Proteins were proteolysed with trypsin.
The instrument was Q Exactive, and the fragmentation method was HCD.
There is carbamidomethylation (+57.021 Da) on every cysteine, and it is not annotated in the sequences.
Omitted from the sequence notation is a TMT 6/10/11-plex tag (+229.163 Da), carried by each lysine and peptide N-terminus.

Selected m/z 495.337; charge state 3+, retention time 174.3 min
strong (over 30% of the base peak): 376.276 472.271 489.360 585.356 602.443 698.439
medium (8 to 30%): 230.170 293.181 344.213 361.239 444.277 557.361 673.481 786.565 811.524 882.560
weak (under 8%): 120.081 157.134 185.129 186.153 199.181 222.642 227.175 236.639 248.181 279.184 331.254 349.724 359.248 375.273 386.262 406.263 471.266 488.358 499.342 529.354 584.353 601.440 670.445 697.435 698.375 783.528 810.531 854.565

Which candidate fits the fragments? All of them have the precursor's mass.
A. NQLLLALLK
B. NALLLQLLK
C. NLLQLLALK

Answer: A
b and y ions matched to peaks: 11 for A, 5 for B and 7 for C.

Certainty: 99%
Fragment assignments: 157.134 internal-LA-CO; 185.129 internal-LA; 199.181 internal-LL-CO; 227.175 internal-LL; 230.170 cleaved tag; 344.213 b1; 359.248 y1-NH3; 376.276 y1; 444.277 a2; 472.271 b2; 489.360 y2; 557.361 a3; 585.356 b3; 602.443 y3; 670.445 a4; 673.481 y4; 698.439 b4; 783.528 a5; 786.565 y5; 811.524 b5; 854.565 a6; 882.560 b6